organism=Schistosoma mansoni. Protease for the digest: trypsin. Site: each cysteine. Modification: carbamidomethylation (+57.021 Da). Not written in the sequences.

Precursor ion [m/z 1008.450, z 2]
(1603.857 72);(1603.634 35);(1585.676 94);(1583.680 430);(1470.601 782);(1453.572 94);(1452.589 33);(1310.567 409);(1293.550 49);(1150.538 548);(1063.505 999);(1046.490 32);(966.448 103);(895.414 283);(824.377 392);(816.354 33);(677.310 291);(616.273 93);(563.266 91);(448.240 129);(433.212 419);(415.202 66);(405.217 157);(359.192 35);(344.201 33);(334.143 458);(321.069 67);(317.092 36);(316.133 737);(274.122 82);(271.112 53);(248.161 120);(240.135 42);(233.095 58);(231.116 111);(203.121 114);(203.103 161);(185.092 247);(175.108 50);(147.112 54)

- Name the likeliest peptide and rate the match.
  TTMVICCSPAAFNDAETK
Est. probability: 99%

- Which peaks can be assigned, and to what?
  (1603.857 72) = ?;(1603.634 35) = ?;(1585.676 94) = ?;(1583.680 430) = y14;(1470.601 782) = y13;(1453.572 94) = y13-NH3;(1452.589 33) = y13-H2O;(1310.567 409) = y12;(1293.550 49) = y12-NH3;(1150.538 548) = y11;(1063.505 999) = y10;(1046.490 32) = ?;(966.448 103) = y9;(895.414 283) = y8;(824.377 392) = y7;(816.354 33) = ?;(677.310 291) = y6;(616.273 93) = PAAFND internal;(563.266 91) = y5;(448.240 129) = y4;(433.212 419) = b4;(415.202 66) = b4-H2O;(405.217 157) = a4;(359.192 35) = y3-H2O;(344.201 33) = MVI internal;(334.143 458) = b3;(321.069 67) = CC internal;(317.092 36) = ?;(316.133 737) = b3-H2O;(274.122 82) = IC internal;(271.112 53) = ?;(248.161 120) = y2;(240.135 42) = PAA internal;(233.095 58) = TM internal;(231.116 111) = MV internal;(203.121 114) = MV-CO internal;(203.103 161) = b2;(185.092 247) = b2-H2O;(175.108 50) = a2;(147.112 54) = y1

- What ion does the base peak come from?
  m/z 1063.505 represents y10, namely the last 10 residues (PAAFNDAETK), charge 1+.

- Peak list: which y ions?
  y1, y2, y4, y5, y6, y7, y8, y9, y10, y11, y12, y13 and y14.

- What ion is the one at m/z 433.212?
  You are looking at b4 at m/z 433.212, which corresponds to the first 4 residues (TTMV), charge 1+.